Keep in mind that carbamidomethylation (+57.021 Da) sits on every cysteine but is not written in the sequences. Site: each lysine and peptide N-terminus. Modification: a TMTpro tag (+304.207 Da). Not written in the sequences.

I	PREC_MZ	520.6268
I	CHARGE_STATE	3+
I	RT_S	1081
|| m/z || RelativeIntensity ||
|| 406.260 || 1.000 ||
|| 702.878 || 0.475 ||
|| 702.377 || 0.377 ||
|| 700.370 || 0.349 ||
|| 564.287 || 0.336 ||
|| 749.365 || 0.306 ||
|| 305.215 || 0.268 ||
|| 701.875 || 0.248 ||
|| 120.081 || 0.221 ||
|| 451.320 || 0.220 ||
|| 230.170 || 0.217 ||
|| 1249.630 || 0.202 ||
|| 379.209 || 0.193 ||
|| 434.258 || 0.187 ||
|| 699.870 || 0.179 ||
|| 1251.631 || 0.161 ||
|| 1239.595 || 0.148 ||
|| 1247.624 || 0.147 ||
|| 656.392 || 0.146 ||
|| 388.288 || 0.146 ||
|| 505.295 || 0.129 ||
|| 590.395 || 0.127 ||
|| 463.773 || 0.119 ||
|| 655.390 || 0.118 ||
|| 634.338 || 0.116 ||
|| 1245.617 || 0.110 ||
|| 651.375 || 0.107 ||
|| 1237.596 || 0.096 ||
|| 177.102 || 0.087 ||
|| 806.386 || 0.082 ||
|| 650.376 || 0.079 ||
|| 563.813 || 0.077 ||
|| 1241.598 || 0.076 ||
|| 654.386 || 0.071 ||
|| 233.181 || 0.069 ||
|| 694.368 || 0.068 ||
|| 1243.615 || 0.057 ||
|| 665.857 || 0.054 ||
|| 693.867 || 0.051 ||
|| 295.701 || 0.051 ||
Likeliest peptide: EAEDGFRK (99%)
Mods: only the fixed ones
Theoretical neutral mass: 1558.8601 Da
Cleavages seen: 6 of 7
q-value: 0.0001
Labelled peaks: Imm-F at 120.081 | y2-NH3^2+ at 295.701 | tag ion at 305.215 | y4^2+ at 406.260 | b1 at 434.258 | y1 at 451.320 | y5^2+ at 463.773 | b2 at 505.295 | y7^2+ at 563.813 | y2-NH3 at 590.395 | b3 at 634.338 | b4 at 749.365 | b5 at 806.386

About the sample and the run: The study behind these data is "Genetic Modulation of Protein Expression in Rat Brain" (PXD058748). The sample derives from Rattus norvegicus. The sample: material: whole brain. Cleaved with trypsin. Instrument = Orbitrap Fusion; fragmentation = HCD.